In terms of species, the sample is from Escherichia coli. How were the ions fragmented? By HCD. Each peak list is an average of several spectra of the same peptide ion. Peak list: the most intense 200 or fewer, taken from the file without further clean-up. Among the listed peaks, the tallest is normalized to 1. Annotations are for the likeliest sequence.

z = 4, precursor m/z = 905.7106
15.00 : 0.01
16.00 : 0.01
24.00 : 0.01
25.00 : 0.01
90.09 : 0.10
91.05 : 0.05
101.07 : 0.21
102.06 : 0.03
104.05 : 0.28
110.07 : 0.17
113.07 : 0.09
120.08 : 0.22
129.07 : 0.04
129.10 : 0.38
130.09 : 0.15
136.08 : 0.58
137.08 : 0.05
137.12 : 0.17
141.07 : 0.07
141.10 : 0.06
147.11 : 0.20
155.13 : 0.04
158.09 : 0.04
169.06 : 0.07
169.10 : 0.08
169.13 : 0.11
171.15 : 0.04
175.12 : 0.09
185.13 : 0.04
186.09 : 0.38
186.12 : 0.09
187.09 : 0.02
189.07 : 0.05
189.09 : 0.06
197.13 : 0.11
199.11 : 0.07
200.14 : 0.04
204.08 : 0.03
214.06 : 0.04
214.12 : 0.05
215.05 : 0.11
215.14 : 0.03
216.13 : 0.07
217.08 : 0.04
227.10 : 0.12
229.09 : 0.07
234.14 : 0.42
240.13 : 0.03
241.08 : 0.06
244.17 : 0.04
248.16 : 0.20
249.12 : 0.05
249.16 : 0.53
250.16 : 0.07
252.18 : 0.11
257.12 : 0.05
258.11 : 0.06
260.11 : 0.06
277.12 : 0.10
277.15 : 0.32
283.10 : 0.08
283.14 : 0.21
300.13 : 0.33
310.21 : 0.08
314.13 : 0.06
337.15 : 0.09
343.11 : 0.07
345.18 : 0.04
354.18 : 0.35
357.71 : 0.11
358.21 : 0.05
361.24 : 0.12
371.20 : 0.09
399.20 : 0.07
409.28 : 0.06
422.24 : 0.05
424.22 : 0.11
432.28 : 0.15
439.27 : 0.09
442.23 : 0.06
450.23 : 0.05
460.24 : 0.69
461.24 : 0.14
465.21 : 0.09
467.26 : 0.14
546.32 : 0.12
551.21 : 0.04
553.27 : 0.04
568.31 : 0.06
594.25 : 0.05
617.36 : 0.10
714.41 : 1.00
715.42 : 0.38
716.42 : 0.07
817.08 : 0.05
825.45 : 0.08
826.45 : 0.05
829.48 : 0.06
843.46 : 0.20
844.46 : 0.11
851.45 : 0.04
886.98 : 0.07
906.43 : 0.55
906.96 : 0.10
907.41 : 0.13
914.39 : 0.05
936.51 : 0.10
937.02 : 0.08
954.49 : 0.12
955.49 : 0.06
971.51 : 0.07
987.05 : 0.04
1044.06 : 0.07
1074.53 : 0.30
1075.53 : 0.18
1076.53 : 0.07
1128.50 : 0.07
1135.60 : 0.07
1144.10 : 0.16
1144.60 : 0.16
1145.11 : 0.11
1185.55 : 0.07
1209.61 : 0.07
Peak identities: [(147.11, "y1"), (248.16, "y2"), (361.24, "y3"), (432.28, "y4"), (546.32, "y5"), (617.36, "y6"), (714.41, "y7"), (357.71, "y7++"), (843.46, "y8"), (971.51, "y9"), (1074.53, "y10"), (186.09, "b2"), (300.13, "b3"), (399.20, "b4"), (886.98, "b16++"), (936.51, "b17++"), (1144.10, "b22++"), (1209.61, "b23++"), (129.10, "y1-H2O"), (130.09, "y1-NH3"), (825.45, "y8-H2O"), (954.49, "y9-NH3"), (1185.55, "y11-NH3"), (169.06, "b2-NH3"), (283.10, "b3-NH3"), (1135.60, "b22-NH3++"), (158.09, "a2"), (371.20, "a4"), (257.12, "internal ANA"), (283.14, "internal PAN"), (310.21, "internal PVI"), (354.18, "internal PANA"), (409.28, "internal PVIV"), (467.26, "internal PANAL"), (568.31, "internal PANALT"), (101.07, "imm. Q"), (102.06, "imm. E"), (104.05, "imm. M"), (110.07, "imm. H"), (187.09, "b2 M+1"), (358.21, "y7++ M+1"), (715.42, "y7 M+1"), (716.42, "y7 M+2"), (826.45, "y8-H2O M+1"), (844.46, "y8 M+1"), (937.02, "b17++ M+1"), (955.49, "y9-NH3 M+1"), (1075.53, "y10 M+1"), (1076.53, "y10 M+2"), (1144.60, "b22++ M+1"), (1145.11, "b22++ M+2")]
Best match: ANNVGELEKHKDKPVIVVDGSGMQCQEPANALTK
Estimated confidence: high
Other candidates: -
Mods: none; Monoisotopic mass: 3618.8134 Da; Bonds covered: 17 of 33; Source protein: Uncharacterized protein YibN (yibN, P0AG27); Protein positions: 83-116; Taxon: Escherichia coli